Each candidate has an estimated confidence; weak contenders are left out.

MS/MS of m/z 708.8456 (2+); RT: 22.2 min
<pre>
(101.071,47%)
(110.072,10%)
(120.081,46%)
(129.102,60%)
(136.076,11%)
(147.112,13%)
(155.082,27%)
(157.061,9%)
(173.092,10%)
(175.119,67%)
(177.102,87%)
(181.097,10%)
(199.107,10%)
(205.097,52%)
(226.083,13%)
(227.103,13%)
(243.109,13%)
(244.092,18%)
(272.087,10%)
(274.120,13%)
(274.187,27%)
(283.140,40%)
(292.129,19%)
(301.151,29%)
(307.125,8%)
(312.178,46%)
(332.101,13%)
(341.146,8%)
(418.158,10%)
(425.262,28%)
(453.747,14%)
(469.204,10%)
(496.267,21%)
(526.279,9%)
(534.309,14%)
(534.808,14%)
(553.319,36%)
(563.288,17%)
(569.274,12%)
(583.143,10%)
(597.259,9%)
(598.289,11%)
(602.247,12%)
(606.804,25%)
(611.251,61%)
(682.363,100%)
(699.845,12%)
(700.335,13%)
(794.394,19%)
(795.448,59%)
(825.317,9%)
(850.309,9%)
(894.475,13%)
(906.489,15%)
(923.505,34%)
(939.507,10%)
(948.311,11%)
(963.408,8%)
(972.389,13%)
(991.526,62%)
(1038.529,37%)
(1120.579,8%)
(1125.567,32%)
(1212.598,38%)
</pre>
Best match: GFSSDQIEQLHR (99%)
Matched intensity: 56%
Bonds covered: 10 of 11
Source protein: Calcineurin B homologous protein 3 (TESC, Q96BS2)
Protein positions: 19-30
Protein's organism: Homo sapiens
Residues the ladder does not order: G1-F2
Explained peaks: 682.363 (y5); 177.102 (a2); 175.119 (y1); 795.448 (y6); 205.097 (b2); 101.071 (Q immonium); 312.178 (y2); 120.081 (F immonium); 1212.598 (y10); 1038.529 (y8); 553.319 (y4); 923.505 (y7); 1125.567 (y9); 425.262 (y3); 606.804 (y10^2+); 292.129 (b3); 244.092 (internal DQ); 563.288 (y9^2+); 453.747 (y7-17^2+); 274.120 (b3-18); 700.335 (prec-17^2+); 699.845 (prec-18^2+); 598.289 (y10-17^2+); 418.158 (internal SSDQ); 110.072 (H immonium)

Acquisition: Organism(s): Homo sapiens. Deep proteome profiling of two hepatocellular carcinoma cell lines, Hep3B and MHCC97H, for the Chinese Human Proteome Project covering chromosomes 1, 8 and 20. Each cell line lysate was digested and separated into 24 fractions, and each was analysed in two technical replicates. Fragmentation mode: HCD.